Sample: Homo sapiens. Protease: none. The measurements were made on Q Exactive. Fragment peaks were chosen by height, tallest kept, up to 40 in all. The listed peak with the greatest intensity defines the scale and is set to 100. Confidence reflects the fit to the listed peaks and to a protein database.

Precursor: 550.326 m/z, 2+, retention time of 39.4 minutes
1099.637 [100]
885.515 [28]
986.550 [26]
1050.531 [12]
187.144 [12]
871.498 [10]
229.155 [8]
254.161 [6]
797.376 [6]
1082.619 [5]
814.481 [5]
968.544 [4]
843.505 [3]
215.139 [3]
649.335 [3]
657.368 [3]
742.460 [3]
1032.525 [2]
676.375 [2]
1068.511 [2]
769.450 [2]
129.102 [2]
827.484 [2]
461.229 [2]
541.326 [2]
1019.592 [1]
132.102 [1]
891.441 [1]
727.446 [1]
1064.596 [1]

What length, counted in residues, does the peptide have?
Length: 10 residues.

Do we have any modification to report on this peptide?
Modifications to report: none.

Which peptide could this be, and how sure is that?
TIASQRLTPL
Estimated confidence: almost certain

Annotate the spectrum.
132.102  y1
229.155  y2
727.446  y6
814.481  y7
885.515  y8
215.139  b2
657.368  b6
871.498  b8
968.544  b9
187.144  a2
843.505  a8
541.326  p-H2O++

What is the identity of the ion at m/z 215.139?
m/z: 215.139 | Ion: b2 | Description: the first 2 residues (TI), charge 1+

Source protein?
CD70 antigen (CD70, P32970), residues 152 to 161.

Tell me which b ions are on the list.
b2, b6, b8 and b9.

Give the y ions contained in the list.
y1, y2, y6, y7 and y8.